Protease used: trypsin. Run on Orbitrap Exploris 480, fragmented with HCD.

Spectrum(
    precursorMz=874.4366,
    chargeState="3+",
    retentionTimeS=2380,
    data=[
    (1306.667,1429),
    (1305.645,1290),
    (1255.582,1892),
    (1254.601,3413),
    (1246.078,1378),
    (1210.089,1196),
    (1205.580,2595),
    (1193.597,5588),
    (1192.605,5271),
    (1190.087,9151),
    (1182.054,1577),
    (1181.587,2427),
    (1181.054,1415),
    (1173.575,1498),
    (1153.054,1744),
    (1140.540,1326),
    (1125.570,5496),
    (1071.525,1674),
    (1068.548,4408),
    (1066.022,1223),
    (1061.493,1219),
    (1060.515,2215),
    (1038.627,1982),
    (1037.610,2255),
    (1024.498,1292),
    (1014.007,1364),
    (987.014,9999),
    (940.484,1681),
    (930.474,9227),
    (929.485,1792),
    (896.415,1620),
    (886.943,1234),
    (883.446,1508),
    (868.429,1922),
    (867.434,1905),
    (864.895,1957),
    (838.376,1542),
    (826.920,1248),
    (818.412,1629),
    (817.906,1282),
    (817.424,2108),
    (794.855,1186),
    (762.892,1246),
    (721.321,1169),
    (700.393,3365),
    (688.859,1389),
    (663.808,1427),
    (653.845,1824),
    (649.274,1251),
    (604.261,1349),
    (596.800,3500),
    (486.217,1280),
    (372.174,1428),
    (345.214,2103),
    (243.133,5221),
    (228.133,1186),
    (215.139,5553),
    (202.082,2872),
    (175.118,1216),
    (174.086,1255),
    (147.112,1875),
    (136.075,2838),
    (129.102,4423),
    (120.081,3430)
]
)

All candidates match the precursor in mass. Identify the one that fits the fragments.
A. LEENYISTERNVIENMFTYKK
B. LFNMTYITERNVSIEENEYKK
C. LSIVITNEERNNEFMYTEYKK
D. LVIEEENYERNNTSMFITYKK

A fits best.

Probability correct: 0.99
Fragment annotation:
ion	m/z
immonium F	120.081
y_1-18	129.102
immonium Y	136.075
y_1	147.112
a_2	215.139
b_2	243.133
b_3	372.174
b_4	486.217
b_5	649.274
y_12-18^2	762.892
y_6	817.424
p-18^3	868.429
y_14^2	886.943
y_15^2	930.474
y_16^2	987.014
y_8	1060.515
b_9-18	1061.493
y_17^2	1068.548
y_18^2	1125.570
y_9	1173.575
y_19-17^2	1181.587
y_19^2	1190.087
y_20-17^2	1246.078
y_20^2	1254.601